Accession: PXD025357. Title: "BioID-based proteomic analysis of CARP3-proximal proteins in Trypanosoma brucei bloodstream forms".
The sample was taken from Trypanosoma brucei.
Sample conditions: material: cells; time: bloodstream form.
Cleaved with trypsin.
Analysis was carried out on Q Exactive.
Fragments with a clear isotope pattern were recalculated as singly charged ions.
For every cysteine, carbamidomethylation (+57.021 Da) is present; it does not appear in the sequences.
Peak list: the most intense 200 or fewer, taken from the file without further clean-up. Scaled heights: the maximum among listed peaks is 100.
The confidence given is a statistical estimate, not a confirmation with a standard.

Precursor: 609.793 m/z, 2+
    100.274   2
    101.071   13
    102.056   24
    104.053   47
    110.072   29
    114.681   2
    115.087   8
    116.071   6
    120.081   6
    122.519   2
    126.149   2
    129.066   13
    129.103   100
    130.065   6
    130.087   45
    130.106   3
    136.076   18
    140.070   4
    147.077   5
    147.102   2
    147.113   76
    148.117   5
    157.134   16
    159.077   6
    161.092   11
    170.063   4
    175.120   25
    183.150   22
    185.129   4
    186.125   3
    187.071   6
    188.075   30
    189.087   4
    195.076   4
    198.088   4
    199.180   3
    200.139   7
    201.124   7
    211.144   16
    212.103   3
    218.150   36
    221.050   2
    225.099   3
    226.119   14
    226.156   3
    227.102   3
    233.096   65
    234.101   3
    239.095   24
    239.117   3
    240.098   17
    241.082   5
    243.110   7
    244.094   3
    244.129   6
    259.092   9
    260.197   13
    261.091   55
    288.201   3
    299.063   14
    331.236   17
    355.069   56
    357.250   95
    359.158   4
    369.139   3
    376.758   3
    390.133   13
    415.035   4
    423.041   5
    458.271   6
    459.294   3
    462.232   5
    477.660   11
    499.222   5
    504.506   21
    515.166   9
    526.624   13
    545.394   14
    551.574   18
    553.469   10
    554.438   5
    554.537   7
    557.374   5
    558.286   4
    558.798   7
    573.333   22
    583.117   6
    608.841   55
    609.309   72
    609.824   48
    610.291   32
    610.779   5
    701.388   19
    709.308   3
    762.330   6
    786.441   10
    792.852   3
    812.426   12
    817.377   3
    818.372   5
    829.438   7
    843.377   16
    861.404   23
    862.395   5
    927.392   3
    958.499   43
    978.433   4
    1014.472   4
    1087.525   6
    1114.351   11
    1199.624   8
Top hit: MEEQQNQIAK
Estimated probability: 99%
Elemental formula: C49H83N15O19S; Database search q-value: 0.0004; Source protein: Uncharacterized protein (Tb09.211.2530, Q38DQ3); Position in protein: 217-226; Organism: Trypanosoma brucei; Neutral mass: 1217.571 Da
Assignments:
- 129.103: y1-H2O
- 147.113: y1
- 233.096: a2
- 261.091: b2
- 104.053: M immonium
- 130.087: y1-NH3
- 958.499: y8
- 218.150: y2
- 102.056: E immonium
- 573.333: y5
- 701.388: y6
- 331.236: y3
- 390.133: b3
- 101.071: Q immonium
- 812.426: y7-NH3
- 829.438: y7
- 201.124: y2-NH3
- 200.139: y2-H2O
- 1087.525: y9
- 148.117: y1 13C
- 459.294: y4
- 234.101: a2 13C
- 130.106: y1-H2O 13C